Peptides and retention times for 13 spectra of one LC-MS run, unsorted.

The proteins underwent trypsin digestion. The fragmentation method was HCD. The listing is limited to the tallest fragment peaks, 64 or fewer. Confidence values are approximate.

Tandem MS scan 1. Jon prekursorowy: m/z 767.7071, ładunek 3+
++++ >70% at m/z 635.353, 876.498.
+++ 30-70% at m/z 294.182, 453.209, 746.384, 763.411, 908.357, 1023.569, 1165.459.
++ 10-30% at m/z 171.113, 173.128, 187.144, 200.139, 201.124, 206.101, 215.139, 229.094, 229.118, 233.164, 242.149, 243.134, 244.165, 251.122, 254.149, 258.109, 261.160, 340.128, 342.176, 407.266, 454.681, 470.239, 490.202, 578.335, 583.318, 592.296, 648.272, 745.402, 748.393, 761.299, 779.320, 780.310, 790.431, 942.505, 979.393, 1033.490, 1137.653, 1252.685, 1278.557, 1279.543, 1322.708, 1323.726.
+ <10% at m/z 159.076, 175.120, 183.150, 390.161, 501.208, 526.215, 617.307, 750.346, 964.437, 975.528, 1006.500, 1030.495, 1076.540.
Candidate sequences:
- MFGGGGSNAEAADLFIQGGNLFK, 0.99
Ions assigned:
  201.124 internal-DL-CO
  229.094 internal-GGN
  229.118 internal-DL
  242.149 internal-IQ
  251.122 a2
  258.109 internal-AAD
  261.160 y4++
  294.182 y2
  342.176 internal-GGNL
  407.266 y3
  578.335 y5
  635.353 y6
  746.384 y7-NH3
  761.299 b9-H2O
  763.411 y7
  779.320 b9
  876.498 y8
  908.357 b10
  979.393 b11
  1023.569 y9
  1076.540 y22-H2O++
  1165.459 b13
  1278.557 b14
  1322.708 y12
RT: 75.9 min

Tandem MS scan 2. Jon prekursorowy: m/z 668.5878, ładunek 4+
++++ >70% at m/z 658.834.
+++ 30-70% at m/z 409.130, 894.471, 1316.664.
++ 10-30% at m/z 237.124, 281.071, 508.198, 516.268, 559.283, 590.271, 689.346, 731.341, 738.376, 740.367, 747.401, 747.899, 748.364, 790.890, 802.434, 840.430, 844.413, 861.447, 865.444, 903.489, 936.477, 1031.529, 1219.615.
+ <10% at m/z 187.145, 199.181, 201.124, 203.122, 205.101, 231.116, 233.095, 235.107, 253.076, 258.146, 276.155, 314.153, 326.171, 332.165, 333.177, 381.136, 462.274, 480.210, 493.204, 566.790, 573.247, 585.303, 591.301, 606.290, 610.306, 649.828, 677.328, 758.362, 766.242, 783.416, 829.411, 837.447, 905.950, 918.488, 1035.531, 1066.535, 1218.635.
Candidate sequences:
- YSNQLAAIMVTYPSTHGVFESSIR, 0.99
Ions assigned:
  201.124 internal-VT
  203.122 internal-MV-CO
  231.116 internal-MV
  233.095 b2-H2O
  314.153 internal-MVT-H2O
  332.165 internal-MVT
  462.274 y4
  493.204 b4
  516.268 y9++
  566.790 y10++
  606.290 b5
  610.306 y11++
  649.828 y12-H2O++
  658.834 y12++
  677.328 b6
  689.346 y19+++
  731.341 b7-NH3
  738.376 y6
  740.367 y13++
  748.364 b7
  790.890 y14++
  837.447 y7
  840.430 y15++
  844.413 b8-NH3
  861.447 b8
  894.471 y8
  905.950 y16++
  1031.529 y9
  1219.615 y11
  1316.664 y12
RT: 66.4 min

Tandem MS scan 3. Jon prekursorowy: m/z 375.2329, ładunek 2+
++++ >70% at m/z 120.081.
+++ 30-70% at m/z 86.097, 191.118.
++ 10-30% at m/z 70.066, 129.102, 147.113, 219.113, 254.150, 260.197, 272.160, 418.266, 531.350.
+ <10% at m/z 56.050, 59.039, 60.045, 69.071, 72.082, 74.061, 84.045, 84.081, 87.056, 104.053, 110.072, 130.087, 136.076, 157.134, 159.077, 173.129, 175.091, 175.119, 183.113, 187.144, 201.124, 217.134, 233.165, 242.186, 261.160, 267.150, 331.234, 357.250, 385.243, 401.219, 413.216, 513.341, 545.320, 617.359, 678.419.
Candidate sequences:
- AFLSALK, 0.99
Ions assigned:
  60.045 Imm-S
  84.081 Imm-K-NH3
  86.097 Imm-L/I
  120.081 Imm-F
  129.102 y1-H2O
  130.087 y1-NH3
  147.113 y1
  159.077 internal-SA
  191.118 a2
  201.124 y4-NH3++
  219.113 b2
  233.165 internal-FL-CO
  242.186 y2-H2O
  254.150 internal-LSA-H2O
  260.197 y2
  261.160 internal-FL
  272.160 internal-LSA
  331.234 y3
  385.243 internal-LSAL
  401.219 b4-H2O
  418.266 y4
  513.341 y5-H2O
  531.350 y5
  678.419 y6
RT: 35.7 min

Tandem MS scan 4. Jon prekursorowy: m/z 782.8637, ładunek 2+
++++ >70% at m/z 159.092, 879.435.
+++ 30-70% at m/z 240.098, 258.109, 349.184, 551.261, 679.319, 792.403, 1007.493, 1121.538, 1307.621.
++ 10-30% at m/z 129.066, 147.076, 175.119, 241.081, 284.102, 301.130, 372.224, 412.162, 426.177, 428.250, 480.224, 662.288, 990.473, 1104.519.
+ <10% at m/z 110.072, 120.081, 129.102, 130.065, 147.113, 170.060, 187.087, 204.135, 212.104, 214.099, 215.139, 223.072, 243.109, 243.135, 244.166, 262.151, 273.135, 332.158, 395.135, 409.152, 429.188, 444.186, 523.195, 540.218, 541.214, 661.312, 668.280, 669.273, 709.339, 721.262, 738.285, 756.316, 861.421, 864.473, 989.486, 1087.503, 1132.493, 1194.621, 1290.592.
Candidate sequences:
- EQWNQSIQAMSSR, 0.99
Ions assigned:
  159.092 Imm-W
  175.119 y1
  240.098 b2-H2O
  241.081 b2-NH3
  243.109 internal-NQ
  258.109 b2
  262.151 y2
  273.135 internal-WN-CO
  301.130 internal-WN
  332.158 y3-NH3
  349.184 y3
  426.177 b3-H2O
  429.188 internal-QWN
  444.186 b3
  480.224 y4
  540.218 b4-H2O
  551.261 y5
  661.312 y6-H2O
  662.288 y6-NH3
  668.280 b5-H2O
  679.319 y6
  709.339 y12-H2O++
  792.403 y7
  861.421 y8-H2O
  879.435 y8
  989.486 y9-H2O
  990.473 y9-NH3
  1007.493 y9
  1104.519 y10-NH3
  1121.538 y10
  1290.592 y11-NH3
  1307.621 y11
RT: 39.7 min

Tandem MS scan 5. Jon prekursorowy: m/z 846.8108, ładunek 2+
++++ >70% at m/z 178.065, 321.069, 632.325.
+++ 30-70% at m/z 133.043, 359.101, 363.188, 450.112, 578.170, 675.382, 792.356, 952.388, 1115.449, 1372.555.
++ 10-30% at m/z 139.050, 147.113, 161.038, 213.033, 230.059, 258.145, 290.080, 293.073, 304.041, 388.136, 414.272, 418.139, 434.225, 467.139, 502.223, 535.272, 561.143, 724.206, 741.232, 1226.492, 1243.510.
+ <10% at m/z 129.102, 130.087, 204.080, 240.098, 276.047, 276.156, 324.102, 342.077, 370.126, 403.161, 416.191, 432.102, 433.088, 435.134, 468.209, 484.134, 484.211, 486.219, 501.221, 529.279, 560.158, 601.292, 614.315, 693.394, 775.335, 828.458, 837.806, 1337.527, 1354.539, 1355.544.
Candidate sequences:
- C[Carbamidomethyl]C[Carbamidomethyl]EQYC[Carbamidomethyl]C[Carbamidomethyl]PTASEK, 0.99
Ions assigned:
  129.102 y1-H2O
  130.087 y1-NH3
  133.043 a1
  147.113 y1
  258.145 y2-H2O
  276.156 y2
  290.080 internal-C[Carbamidomethyl]E
  293.073 a2
  321.069 b2
  324.102 internal-YC[Carbamidomethyl]
  363.188 y3
  418.139 internal-C[Carbamidomethyl]EQ
  432.102 b3-H2O
  434.225 y4
  450.112 b3
  484.134 internal-YC[Carbamidomethyl]C[Carbamidomethyl]
  486.219 internal-PTASE
  535.272 y5
  560.158 b4-H2O
  561.143 b4-NH3
  578.170 b4
  614.315 y6-H2O
  632.325 y6
  724.206 b5-NH3
  741.232 b5
  775.335 y7-NH3
  792.356 y7
  837.806 p-H2O++
  952.388 y8
  1115.449 y9
  1226.492 y10-NH3
  1243.510 y10
  1354.539 y11-H2O
  1355.544 y11-H2O iso1
  1372.555 y11
RT: 16.3 min

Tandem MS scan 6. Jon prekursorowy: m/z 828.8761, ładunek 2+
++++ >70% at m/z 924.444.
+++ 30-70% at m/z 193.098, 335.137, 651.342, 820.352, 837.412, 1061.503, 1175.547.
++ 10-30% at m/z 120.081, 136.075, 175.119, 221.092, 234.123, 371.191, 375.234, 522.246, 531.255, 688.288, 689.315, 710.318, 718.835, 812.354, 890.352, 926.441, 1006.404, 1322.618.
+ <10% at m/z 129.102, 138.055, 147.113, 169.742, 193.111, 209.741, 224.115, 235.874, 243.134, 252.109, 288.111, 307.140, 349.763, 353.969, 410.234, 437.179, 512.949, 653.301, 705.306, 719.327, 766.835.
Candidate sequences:
- GYNFNHSADFETVR, 0.99
Ions assigned:
  120.081 Imm-F
  136.075 Imm-Y
  175.119 y1
  193.098 a2
  221.092 b2
  224.115 internal-NH-CO
  252.109 internal-NH
  307.140 a3
  335.137 b3
  375.234 y3
  522.246 y9-H2O++
  531.255 y9++
  651.342 y5
  653.301 y11-NH3++
  710.318 y12-NH3++
  718.835 y12++
  837.412 y7
  924.444 y8
  1006.404 b9
  1061.503 y9
  1175.547 y10
  1322.618 y11
RT: 36.1 min

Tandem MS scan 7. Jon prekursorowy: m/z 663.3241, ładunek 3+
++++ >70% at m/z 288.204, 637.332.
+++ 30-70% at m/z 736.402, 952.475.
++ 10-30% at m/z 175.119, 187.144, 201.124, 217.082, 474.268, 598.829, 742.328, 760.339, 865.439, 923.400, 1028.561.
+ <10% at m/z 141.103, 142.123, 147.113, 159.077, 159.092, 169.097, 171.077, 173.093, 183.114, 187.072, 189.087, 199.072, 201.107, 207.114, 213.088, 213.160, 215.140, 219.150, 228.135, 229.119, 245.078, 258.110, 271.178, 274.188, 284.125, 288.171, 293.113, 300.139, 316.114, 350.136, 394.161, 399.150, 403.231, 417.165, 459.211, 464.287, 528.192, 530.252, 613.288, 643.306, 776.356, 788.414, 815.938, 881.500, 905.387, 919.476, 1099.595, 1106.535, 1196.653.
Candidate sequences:
- LTDEATEYISEVYADIR, 0.99
Ions assigned:
  159.077 internal-AD-CO
  173.093 internal-AT
  175.119 y1
  183.114 internal-IS-H2O
  187.072 internal-AD
  187.144 a2
  189.087 internal-TD-CO
  199.072 internal-TD-H2O
  201.124 internal-IS
  215.140 b2
  217.082 internal-TD
  229.119 internal-EV
  245.078 internal-DE
  271.178 y2-NH3
  288.204 y2
  293.113 internal-EY
  316.114 internal-DEA
  350.136 internal-YAD
  394.161 internal-TEY
  403.231 y3
  417.165 internal-TDEA
  459.211 b4
  474.268 y4
  530.252 b5
  613.288 b6-H2O
  637.332 y5
  736.402 y6
  742.328 b7-H2O
  760.339 b7
  865.439 y7
  905.387 b8-H2O
  923.400 b8
  952.475 y8
RT: 75.9 min

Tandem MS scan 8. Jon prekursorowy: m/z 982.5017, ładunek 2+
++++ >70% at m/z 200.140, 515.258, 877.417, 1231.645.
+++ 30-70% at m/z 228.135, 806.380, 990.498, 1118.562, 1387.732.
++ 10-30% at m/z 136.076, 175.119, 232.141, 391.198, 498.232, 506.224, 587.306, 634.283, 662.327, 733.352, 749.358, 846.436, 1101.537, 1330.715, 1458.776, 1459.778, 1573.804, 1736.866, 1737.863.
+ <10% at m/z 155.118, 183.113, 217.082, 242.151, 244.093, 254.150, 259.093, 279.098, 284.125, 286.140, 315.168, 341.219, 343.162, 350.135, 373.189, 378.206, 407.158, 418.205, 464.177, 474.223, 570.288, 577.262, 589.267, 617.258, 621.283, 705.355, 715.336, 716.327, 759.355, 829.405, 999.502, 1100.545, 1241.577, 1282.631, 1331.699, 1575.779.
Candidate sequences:
- NIYDAGVIQLAGSFPGEGR, 0.99
Ions assigned:
  136.076 Imm-Y
  175.119 y1
  200.140 a2
  228.135 b2
  232.141 y2
  242.151 internal-IQ
  244.093 internal-DAG
  279.098 internal-YD
  284.125 internal-PGE
  341.219 internal-VIQ
  343.162 internal-DAGV
  350.135 internal-YDA
  373.189 b3-H2O
  391.198 b3
  407.158 internal-YDAG
  418.205 y4
  498.232 y5-NH3
  506.224 b4
  515.258 y5
  577.262 b5
  617.258 b6-NH3
  634.283 b6
  662.327 y6
  705.355 a7
  715.336 b7-H2O
  716.327 b7-NH3
  733.352 b7
  749.358 y7
  806.380 y8
  829.405 b8-NH3
  846.436 b8
  877.417 y9
  990.498 y10
  1100.545 y11-H2O
  1101.537 y11-NH3
  1118.562 y11
  1231.645 y12
  1330.715 y13
  1387.732 y14
  1458.776 y15
  1459.778 y15 iso1
  1573.804 y16
  1736.866 y17
  1737.863 y17 iso1
Likely interfering peptide: DGLIVNAPWPTVDPVDEK (2+, m/z 983.00): b3 286.140, y5 587.306, y9 999.502, y11 1282.631
RT: 67.6 min

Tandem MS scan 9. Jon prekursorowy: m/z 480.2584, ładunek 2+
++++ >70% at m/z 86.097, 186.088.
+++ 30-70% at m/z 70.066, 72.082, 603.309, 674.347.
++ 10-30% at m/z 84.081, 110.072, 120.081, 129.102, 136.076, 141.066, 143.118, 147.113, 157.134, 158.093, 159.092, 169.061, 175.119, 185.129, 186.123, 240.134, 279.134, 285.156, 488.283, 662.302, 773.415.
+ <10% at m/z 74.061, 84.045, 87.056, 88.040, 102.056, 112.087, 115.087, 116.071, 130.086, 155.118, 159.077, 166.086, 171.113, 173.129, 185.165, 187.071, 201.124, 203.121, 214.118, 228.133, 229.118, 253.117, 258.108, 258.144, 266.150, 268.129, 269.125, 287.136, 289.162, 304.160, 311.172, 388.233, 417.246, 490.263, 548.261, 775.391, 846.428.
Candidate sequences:
- LALNC[Carbamidomethyl]VGGR, 0.98
Ions assigned:
  72.082 Imm-V
  86.097 Imm-L/I
  87.056 Imm-N
  112.087 Imm-R-NH3
  157.134 a2
  158.093 y1-NH3
  175.119 y1
  185.129 b2
  214.118 internal-VGG
  289.162 y3
  388.233 y4
  548.261 y5
  662.302 y6
  775.391 y7
  846.428 y8
Likely interfering peptide: ANVADALER (2+, m/z 479.75): b2 186.088, b3 285.156, y2 304.160, y3 417.246, y4 488.283, y5 603.309, y6 674.347, y7 773.415
RT: 24.5 min

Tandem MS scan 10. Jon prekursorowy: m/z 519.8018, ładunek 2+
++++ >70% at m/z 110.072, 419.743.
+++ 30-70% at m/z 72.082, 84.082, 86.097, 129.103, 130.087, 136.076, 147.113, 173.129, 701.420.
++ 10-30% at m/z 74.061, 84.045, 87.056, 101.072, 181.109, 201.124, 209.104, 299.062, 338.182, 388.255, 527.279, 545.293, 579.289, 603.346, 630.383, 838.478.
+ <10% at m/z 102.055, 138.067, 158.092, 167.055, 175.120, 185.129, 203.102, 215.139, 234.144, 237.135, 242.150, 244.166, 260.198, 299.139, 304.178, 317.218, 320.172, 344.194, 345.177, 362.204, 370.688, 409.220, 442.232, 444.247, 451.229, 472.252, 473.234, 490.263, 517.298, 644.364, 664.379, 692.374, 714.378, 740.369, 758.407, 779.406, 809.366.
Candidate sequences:
- TVHALEAGIK, 0.99
Ions assigned:
  72.082 Imm-V
  74.061 a1
  84.045 Imm-E-H2O
  84.082 Imm-K-NH3
  86.097 Imm-L/I
  102.055 Imm-E
  110.072 Imm-H
  129.103 y1-H2O
  130.087 y1-NH3
  147.113 y1
  173.129 a2
  181.109 internal-HA-CO
  185.129 internal-AL
  201.124 b2
  209.104 internal-HA
  237.135 internal-VH
  242.150 internal-AGI
  260.198 y2
  317.218 y3
  320.172 b3-H2O
  338.182 b3
  388.255 y4
  409.220 b4
  419.743 y8++
  451.229 internal-HALE
  517.298 y5
  630.383 y6
  701.420 y7
  779.406 b8
  838.478 y8
Likely interfering peptide: KSEVTVNAQLQQSK (3+, m/z 520.62): y2 234.144, b3 345.177, y3 362.204, b4 444.247, y4 490.263, b5 545.293, y5 603.346, b6 644.364, b7 758.407
RT: 17.7 min

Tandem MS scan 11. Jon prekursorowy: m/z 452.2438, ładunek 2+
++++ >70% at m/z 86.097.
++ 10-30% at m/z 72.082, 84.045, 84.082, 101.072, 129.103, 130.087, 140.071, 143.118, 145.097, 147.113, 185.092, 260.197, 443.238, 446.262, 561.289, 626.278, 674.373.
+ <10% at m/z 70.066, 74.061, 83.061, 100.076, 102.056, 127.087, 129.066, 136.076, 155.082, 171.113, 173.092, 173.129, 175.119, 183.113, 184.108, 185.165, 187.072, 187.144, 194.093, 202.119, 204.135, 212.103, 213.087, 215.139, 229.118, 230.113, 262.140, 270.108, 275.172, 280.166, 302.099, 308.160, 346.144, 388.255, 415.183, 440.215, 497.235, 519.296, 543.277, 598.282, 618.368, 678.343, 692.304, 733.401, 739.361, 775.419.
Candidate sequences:
- QTLDGELK, 0.99
Ions assigned:
  74.061 Imm-T
  84.045 Imm-E-H2O
  84.082 Imm-K-NH3
  86.097 Imm-L/I
  101.072 a1
  102.056 Imm-E
  129.103 y1-H2O
  130.087 y1-NH3
  147.113 y1
  187.072 internal-GE
  187.144 internal-TL-CO
  202.119 a2
  212.103 b2-H2O
  213.087 b2-NH3
  215.139 internal-TL
  229.118 internal-LD
  230.113 b2
  260.197 y2
  302.099 internal-DGE
  415.183 internal-LDGE
  440.215 b4-H2O
  443.238 p-H2O++
  446.262 y4
  497.235 b5-H2O
  543.277 y5-H2O
  561.289 y5
  626.278 b6-H2O
  674.373 y6
  739.361 b7-H2O
  775.419 y7
Likely interfering peptide: ATDVMLAGK (2+, m/z 453.24): b2 173.092, y2 204.135, y3 275.172, y4 388.255, y5 519.296, y6 618.368
RT: 19.1 min

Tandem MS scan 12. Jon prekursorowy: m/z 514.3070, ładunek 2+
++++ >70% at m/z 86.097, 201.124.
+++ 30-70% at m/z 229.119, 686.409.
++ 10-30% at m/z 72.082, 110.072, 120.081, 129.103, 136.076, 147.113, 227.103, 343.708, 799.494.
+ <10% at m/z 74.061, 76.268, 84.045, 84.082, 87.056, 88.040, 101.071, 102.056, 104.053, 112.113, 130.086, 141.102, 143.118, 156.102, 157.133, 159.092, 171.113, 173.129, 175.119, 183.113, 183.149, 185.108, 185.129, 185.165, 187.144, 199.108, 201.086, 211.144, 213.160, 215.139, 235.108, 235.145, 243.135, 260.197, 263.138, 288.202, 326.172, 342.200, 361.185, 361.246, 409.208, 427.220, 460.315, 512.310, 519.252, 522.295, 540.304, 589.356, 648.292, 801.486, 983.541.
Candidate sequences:
- DILPEVTLK, 0.99
Ions assigned:
  72.082 Imm-V
  74.061 Imm-T
  84.045 Imm-E-H2O
  84.082 Imm-K-NH3
  86.097 Imm-L/I
  88.040 a1
  102.056 Imm-E
  129.103 y1-H2O
  130.086 y1-NH3
  147.113 y1
  183.149 internal-LP-CO
  187.144 internal-TL-CO
  199.108 internal-PE-CO
  201.124 a2
  211.144 internal-LP
  215.139 internal-TL
  227.103 internal-PE
  229.119 b2
  260.197 y2
  326.172 internal-PEV
  342.200 b3
  343.708 y6++
  361.246 y3
  427.220 internal-PEVT
  460.315 y4
  540.304 internal-PEVTL
  589.356 y5
  686.409 y6
  799.494 y7
RT: 51.3 min

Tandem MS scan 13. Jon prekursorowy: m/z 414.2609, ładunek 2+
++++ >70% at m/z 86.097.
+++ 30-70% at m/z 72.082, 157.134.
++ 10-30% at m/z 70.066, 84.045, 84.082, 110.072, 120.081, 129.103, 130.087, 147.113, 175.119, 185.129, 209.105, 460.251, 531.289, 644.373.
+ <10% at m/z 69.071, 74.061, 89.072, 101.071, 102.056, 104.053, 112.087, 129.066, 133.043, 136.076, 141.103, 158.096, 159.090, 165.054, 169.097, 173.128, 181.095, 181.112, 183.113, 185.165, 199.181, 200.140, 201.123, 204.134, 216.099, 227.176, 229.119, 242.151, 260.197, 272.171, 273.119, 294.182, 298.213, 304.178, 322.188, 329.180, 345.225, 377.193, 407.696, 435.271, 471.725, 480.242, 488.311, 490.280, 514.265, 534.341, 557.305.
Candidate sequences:
- HALIVFK, 0.99
Ions assigned:
  72.082 Imm-V
  84.082 Imm-K-NH3
  86.097 Imm-L/I
  110.072 Imm-H
  120.081 Imm-F
  129.103 y1-H2O
  130.087 y1-NH3
  147.113 y1
  157.134 internal-AL-CO
  185.129 internal-AL
  199.181 internal-LI-CO
  209.105 b2
  227.176 internal-LI
  294.182 y2
  298.213 internal-ALI
  304.178 b3-H2O
  322.188 b3
  435.271 b4
  534.341 b5
RT: 27.5 min